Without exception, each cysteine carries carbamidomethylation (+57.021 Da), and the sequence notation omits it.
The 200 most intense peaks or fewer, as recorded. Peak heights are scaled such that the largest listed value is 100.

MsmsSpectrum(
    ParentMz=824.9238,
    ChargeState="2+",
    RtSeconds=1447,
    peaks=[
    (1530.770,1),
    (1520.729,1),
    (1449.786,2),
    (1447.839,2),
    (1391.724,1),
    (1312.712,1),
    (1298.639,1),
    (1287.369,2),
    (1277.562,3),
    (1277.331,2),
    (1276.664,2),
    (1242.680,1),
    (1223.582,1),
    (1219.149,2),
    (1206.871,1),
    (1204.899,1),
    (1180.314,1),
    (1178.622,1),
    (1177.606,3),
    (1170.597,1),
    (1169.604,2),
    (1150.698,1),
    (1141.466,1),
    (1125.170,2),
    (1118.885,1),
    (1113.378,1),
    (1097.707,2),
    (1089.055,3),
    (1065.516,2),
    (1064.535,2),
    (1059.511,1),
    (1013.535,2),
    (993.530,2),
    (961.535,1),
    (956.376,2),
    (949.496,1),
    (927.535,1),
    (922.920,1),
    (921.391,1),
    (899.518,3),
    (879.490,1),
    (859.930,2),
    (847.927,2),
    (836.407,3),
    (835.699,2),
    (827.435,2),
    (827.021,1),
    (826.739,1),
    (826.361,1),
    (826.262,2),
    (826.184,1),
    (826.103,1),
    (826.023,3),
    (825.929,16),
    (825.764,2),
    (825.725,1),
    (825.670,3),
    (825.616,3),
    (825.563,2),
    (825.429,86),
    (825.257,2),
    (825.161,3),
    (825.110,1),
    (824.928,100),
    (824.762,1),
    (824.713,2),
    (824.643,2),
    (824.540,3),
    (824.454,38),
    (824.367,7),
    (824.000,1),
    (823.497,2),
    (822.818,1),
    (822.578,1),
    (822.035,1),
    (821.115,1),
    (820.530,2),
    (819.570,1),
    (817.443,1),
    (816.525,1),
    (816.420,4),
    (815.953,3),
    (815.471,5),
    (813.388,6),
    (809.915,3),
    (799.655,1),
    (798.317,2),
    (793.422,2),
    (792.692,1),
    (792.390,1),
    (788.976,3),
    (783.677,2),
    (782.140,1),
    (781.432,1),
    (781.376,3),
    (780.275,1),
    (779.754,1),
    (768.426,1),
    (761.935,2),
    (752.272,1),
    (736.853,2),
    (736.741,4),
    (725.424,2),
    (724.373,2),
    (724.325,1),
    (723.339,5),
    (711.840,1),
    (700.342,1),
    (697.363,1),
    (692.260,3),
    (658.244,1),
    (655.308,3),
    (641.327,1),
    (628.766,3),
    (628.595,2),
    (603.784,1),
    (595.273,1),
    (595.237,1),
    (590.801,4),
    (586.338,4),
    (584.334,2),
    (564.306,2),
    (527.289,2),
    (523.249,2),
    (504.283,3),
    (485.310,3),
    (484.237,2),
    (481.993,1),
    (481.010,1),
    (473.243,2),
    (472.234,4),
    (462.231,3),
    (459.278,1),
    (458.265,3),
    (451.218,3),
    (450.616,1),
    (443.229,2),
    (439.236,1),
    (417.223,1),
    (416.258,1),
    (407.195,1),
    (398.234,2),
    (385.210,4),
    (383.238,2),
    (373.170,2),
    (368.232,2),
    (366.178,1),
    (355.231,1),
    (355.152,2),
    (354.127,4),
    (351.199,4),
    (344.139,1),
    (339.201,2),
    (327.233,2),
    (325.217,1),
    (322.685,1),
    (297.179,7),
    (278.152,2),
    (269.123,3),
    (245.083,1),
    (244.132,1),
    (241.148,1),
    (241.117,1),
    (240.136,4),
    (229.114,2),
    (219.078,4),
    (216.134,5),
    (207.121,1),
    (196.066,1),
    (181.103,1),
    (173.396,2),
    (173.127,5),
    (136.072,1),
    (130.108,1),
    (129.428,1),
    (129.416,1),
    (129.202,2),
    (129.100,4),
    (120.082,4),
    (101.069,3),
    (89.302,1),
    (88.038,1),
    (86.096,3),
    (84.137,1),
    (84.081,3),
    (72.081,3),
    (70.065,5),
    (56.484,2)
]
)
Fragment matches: 351.199 y3 +GFK, 595.273 y5 +DE, 723.339 y6 +Q, 836.407 y7 +I, 949.496 y8 +I, 1064.535 y9 +D, 1177.606 y10 +L, 1276.664 y11 +V, 1391.724 y12 +D, 1520.729 y13 +E, 373.170 b3 +KED, 472.234 b4 +V, 700.342 b6 +LD, 1169.604 b10, 1298.639 b11 +E, 129.100 y1-18, 462.231 y4-18, 240.136 b2-18, 241.117 b2-17, 816.420 parent-17(2+), 72.081 Imm-V, 84.081 Imm-K-17, 86.096 Imm-L/I, 88.038 Imm-D, 101.069 Imm-Q, 120.082 Imm-F, 1170.597 b10 iso1
Candidate peptides:
- KEDVLDIIQDEGFK	high, 99%
Modified residues: none; Formula: C73H117N17O26; Precursor error: -1.5 ppm; Bonds covered: 11 of 13; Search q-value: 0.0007; Order not shown by the fragments: G12-K14

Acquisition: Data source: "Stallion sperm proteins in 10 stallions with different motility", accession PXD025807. The sample was taken from Equus caballus. Conditions of this sample: material: spermatozoa; method: reversed-phase UHPLC, positive ESI, Q-TOF, auto MS/MS, label-free. Digestion of the proteins employed trypsin. The peptide ions were fragmented by CID.